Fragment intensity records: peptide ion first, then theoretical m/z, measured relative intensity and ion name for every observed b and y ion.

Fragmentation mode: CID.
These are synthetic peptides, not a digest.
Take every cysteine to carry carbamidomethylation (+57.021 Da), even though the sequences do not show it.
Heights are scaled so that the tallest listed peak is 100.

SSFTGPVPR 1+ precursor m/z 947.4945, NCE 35
272.172	22	y2
322.140	4	b3
371.240	4	y3
423.187	16	b4
468.293	51	y4
480.209	6	b5
525.314	100	y5
577.262	27	b6
626.362	53	y6
676.330	45	b7
773.383	60	b8
773.430	60	y7
860.462	23	y8

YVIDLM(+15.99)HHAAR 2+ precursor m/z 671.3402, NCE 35
246.156	12	y2
263.139	18	b2
296.159	10	y5 2+
317.193	22	y3
376.223	3	b3
426.219	27	y7 2+
444.718	8	b7 2+
454.252	39	y4
483.732	17	y8 2+
491.250	24	b4
513.247	4	b8 2+
540.274	100	y9 2+
584.284	13	b10 2+
589.809	18	y10 2+
591.311	38	y5
604.334	9	b5
738.346	25	y6
751.370	3	b6
851.430	29	y7
888.428	14	b7
966.457	30	y8
1025.487	15	b8
1079.542	22	y9
1096.524	8	b9
1167.562	15	b10
1178.610	1	y10

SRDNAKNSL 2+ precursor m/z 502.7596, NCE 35
219.134	11	y2
231.140	1	y4 2+
237.109	1	b4 2+
244.140	7	b2
266.658	1	y5 2+
333.177	11	y3
336.675	5	b6 2+
359.167	16	b3
381.193	5	y7 2+
393.696	54	b7 2+
437.212	76	b8 2+
459.244	12	y8 2+
461.272	6	y4
473.210	8	b4
532.309	5	y5
544.247	24	b5
646.352	9	y6
672.342	100	b6
761.379	9	y7
786.385	10	b7
873.417	2	b8

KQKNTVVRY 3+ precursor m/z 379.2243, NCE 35
129.084	11	b2 2+
182.081	8	y1
193.132	1	b3 2+
219.129	2	y3 2+
250.153	3	b4 2+
257.161	4	b2
268.663	5	y4 2+
300.677	3	b5 2+
319.187	41	y5 2+
338.182	6	y2
350.211	13	b6 2+
385.256	3	b3
437.251	100	y3
440.256	5	y7 2+
477.796	26	b8 2+
499.299	3	b4
504.285	17	y8 2+
536.319	21	y4
600.346	1	b5
637.367	7	y5
699.415	1	b6
751.410	2	y6

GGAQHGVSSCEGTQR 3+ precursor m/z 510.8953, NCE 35
175.119	8	y1
186.087	1	b3
226.106	2	b5 2+
295.648	9	y5 2+
303.178	15	y2
304.151	9	b7 2+
314.146	4	b4
375.664	35	y6 2+
391.183	4	b9 2+
404.225	15	y3
419.180	18	y7 2+
451.205	5	b5
461.247	68	y4
462.696	100	y8 2+
471.198	40	b10 2+
512.230	3	y9 2+
535.720	50	b11 2+
564.230	17	b12 2+
590.289	54	y5
607.295	51	b7
678.784	12	b14 2+
694.327	13	b8
708.818	24	y13 2+
750.320	15	y6
781.359	15	b9
837.352	6	y7
924.384	12	y8

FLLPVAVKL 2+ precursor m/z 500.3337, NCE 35
260.197	67	y2
261.160	60	b2
313.715	3	y6 2+
359.265	2	y3
370.257	14	y7 2+
374.244	31	b3
426.799	1	y8 2+
430.302	2	y4
434.786	4	b8 2+
471.297	1	b4
529.371	1	y5
570.365	1	b5
626.424	84	y6
641.402	3	b6
739.508	56	y7
740.471	100	b7
852.592	1	y8
868.565	3	b8

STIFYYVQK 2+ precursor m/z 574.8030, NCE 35
189.087	7	b2
269.155	1	y4 2+
275.171	6	y2
302.171	11	b3
374.240	18	y3
424.221	2	y6 2+
449.239	19	b4
480.763	38	y7 2+
531.287	4	y8 2+
537.303	36	y4
612.303	12	b5
700.366	61	y5
775.366	11	b6
847.435	100	y6
874.435	7	b7
960.519	29	y7
1002.493	9	b8

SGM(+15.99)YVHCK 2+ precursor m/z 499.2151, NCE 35
145.061	1	b2
147.113	4	y1
272.139	4	y4 2+
292.096	23	b3
307.143	92	y2
346.147	7	b6 2+
353.671	7	y5 2+
426.162	18	b7 2+
427.188	83	y6 2+
444.202	100	y3
455.159	60	b4
455.699	60	y7 2+
543.271	54	y4
554.228	29	b5
691.287	75	b6
706.334	82	y5
851.317	22	b7
853.370	8	y6
910.391	1	y7

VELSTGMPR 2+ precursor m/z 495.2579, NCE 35
175.119	2	y1
229.118	54	b2
272.172	23	y2
324.660	1	y6 2+
342.202	22	b3
381.202	6	y7 2+
403.212	7	y3
429.234	9	b4
445.724	3	y8 2+
460.234	31	y4
530.282	6	b5
561.281	19	y5
587.304	4	b6
648.313	47	y6
718.344	12	b7
761.397	100	y7
815.397	2	b8
890.440	3	y8

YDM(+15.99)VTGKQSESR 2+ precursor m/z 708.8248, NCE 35
262.151	23	y2
279.098	2	b2
391.194	4	y3
396.204	1	y7 2+
406.186	1	b7 2+
426.133	20	b3
446.728	2	y8 2+
470.216	1	b8 2+
478.226	15	y4
496.262	3	y9 2+
513.732	1	b9 2+
525.201	7	b4
569.780	100	y10 2+
578.253	1	b10 2+
606.284	21	y5
626.249	6	b5
627.293	13	y11 2+
683.271	4	b6
734.379	7	y6
791.401	42	y7
811.365	3	b7
892.448	59	y8
939.424	5	b8
991.517	16	y9
1026.456	1	b9
1138.552	3	y10
1155.499	20	b10
1242.531	4	b11